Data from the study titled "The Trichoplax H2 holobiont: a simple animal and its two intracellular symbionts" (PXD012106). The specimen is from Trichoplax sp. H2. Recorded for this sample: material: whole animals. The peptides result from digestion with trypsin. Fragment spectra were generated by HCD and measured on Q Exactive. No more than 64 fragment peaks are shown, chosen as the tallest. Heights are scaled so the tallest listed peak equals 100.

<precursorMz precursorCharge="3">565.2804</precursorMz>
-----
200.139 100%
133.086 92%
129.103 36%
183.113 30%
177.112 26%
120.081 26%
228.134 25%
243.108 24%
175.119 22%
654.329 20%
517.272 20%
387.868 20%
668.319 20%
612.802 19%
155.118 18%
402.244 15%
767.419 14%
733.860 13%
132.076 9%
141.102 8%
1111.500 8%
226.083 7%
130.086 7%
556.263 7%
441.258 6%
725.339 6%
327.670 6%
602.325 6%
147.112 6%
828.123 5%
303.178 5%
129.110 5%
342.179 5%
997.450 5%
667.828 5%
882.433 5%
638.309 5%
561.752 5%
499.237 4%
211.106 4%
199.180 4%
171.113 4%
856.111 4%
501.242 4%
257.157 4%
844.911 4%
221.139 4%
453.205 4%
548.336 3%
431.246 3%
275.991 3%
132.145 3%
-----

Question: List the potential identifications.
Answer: NLNQLNDDLHDVQR - confident, 99%

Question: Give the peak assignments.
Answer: 175.119 -> y1, 200.139 -> a2, 211.106 -> b2-NH3, 228.134 -> b2, 243.108 -> NQ internal, 303.178 -> y2, 327.670 -> y5++, 342.179 -> b3, 402.244 -> y3, 453.205 -> b4-NH3, 499.237 -> y8++, 517.272 -> y4, 556.263 -> y9++, 612.802 -> y10++, 654.329 -> y5, 667.828 -> y11-H2O++, 668.319 -> y11-NH3++, 725.339 -> y12-NH3++, 733.860 -> y12++, 767.419 -> y6, 882.433 -> y7, 997.450 -> y8, 1111.500 -> y9

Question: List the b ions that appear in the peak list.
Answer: b2 and b3.

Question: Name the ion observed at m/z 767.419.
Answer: The identity of the m/z 767.419 peak is y6: the last 6 residues (LHDVQR), charge 1+.

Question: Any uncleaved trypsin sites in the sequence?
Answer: Missed cleavages: none.